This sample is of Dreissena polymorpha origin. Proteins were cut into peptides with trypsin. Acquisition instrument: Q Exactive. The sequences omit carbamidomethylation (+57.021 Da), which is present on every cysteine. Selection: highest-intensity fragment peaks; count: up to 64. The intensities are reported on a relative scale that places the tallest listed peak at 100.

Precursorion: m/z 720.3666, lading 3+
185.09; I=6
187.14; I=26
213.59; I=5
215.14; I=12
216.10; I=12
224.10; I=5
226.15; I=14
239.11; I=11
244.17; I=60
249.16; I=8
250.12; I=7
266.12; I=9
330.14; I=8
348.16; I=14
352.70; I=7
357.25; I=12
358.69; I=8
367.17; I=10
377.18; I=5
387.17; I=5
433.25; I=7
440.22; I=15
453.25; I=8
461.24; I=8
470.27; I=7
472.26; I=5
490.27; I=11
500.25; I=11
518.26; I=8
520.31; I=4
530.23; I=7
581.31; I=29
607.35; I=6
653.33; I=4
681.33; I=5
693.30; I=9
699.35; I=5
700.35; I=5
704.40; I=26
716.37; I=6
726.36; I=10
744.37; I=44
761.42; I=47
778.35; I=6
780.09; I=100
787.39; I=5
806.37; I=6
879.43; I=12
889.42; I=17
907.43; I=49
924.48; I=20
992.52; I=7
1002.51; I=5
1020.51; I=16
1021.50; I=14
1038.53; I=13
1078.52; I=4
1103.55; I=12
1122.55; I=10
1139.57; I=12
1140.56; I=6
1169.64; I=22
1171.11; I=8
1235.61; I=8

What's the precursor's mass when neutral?
Taking the proton mass 1.00728 off the m/z and then multiplying by 3 gives 2158.078 Da.

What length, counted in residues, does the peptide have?
Length: 18 residues.

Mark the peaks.
244.17 -> y2 +PK | 357.25 -> y3 +L | 520.31 -> y4 +Y | 607.35 -> y5 +S | 704.40 -> y6 +P | 352.70 -> y6 2+ | 761.42 -> y7 +G | 924.48 -> y8 +Y | 1038.53 -> y9 +N | 1139.57 -> y10 +T | 215.14 -> b2 +TI | 453.25 -> b4 +TH | 581.31 -> b5 +Q | 744.37 -> b6 +Y | 907.43 -> b7 +Y | 1020.51 -> b8 +I | 1235.61 -> b10 +TN | 226.15 -> y2-H2O | 1021.50 -> y9-NH3 | 1122.55 -> y10-NH3 | 699.35 -> y12-H2O 2+ | 726.36 -> b6-H2O | 889.42 -> b7-H2O | 1002.51 -> b8-H2O | 1103.55 -> b9-H2O | 187.14 -> a2 | 716.37 -> a6 | 879.43 -> a7 | 992.52 -> a8 | 185.09 -> int PS | 216.10 -> int TN | 239.11 -> int TH | 266.12 -> int HQ | 330.14 -> int PSY-H2O | 348.16 -> int PSY | 367.17 -> int THQ | 461.24 -> int PSYL | 530.23 -> int THQY

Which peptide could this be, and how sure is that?
TITHQYYITNYGPSYLPK (prob. 99%)

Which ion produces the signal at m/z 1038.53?
The peak at m/z 1038.53 is the ion y9, which here means the last 9 residues (NYGPSYLPK), charge 1+.

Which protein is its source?
Integrin alpha third immunoglobulin-like domain-containing protein (DPMN_191444, A0A9D3Y2B4), residues 176 to 193.

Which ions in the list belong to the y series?
y2, y3, y4, y5, y6, y7, y8, y9 and y10.